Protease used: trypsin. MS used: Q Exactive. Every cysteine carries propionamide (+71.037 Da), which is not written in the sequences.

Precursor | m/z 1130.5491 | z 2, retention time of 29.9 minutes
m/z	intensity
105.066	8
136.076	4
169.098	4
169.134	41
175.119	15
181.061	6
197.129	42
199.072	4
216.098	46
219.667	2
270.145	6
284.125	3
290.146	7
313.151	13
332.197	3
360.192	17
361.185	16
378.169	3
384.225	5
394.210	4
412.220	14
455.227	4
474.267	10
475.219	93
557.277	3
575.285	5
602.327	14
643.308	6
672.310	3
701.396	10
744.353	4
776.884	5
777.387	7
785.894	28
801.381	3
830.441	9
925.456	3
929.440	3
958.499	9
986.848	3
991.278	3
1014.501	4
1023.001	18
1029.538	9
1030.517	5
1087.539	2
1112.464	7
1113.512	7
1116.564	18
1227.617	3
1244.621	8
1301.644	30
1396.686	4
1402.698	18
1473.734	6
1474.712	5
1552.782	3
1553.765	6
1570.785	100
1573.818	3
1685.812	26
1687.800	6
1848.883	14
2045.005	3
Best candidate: SQPVYDPATGQSAQEVQLADR (99%)
Molecular formula: C95H150N28O36; Theoretical neutral mass: 2259.0768 Da; Precursor mass error: +3.0 ppm; Share of listed intensity explained: 90%; Bonds covered: 19 of 20; Order taken from the database: S1-Q2
Assignments:
175.119 y(1)
290.146 y(2)
361.185 y(3)
474.267 y(4)
602.327 y(5)
701.396 y(6)
830.441 y(7)
958.499 y(8)
1029.538 y(9)
1116.564 y(10)
1244.621 y(11)
1301.644 y(12)
1402.698 y(13)
1473.734 y(14)
1570.785 y(15)
785.894 y(15)^2+
1685.812 y(16)
1848.883 y(17)
2045.005 y(19)
1023.001 y(19)^2+
216.098 b(2)
313.151 b(3)
412.220 b(4)
575.285 b(5)
1552.782 y(15)-H2O
1553.765 y(15)-NH3
776.884 y(15)-H2O^2+
777.387 y(15)-NH3^2+
1014.501 y(19)-NH3^2+
199.072 b(2)-NH3
394.210 b(4)-H2O
557.277 b(5)-H2O
384.225 a(4)
169.098 internal PA
169.134 internal PV-CO
197.129 internal PV
270.145 internal PAT
284.125 internal DPA
360.192 internal PVY
378.169 internal VYD
455.227 internal PATGQ
475.219 internal PVYD
643.308 internal PVYDPA
136.076 Imm-Y